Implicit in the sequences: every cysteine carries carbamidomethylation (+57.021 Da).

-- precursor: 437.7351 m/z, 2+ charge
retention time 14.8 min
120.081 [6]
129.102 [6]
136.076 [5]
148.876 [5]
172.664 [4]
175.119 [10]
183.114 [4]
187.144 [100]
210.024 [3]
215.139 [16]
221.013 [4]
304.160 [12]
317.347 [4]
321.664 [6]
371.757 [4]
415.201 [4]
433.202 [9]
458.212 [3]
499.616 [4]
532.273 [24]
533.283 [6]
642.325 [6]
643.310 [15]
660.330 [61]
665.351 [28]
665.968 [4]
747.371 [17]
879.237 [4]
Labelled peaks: 175.119: y1 | 304.160: y2 | 433.202: y3 | 532.273: y4 | 660.330: y5 | 215.139: b2 | 642.325: y5-H2O | 643.310: y5-NH3 | 321.664: y5-H2O(2+) | 187.144: a2
Best hit: TLQVEER [99%]
PTMs: none
Elemental formula: C36H63N11O14
Mass error: +0.1 ppm
Explained intensity: 69%
Bonds covered: 5 of 6
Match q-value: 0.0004

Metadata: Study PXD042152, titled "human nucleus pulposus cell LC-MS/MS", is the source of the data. This one is from Homo sapiens. Sample details: material: nucleus pulposus cells; treatment: control IgG pull-down; extract: co-immunoprecipitate, SDS-PAGE in-gel digest. Digestion: trypsin. The spectra come from Q Exactive, and fragmentation was by HCD.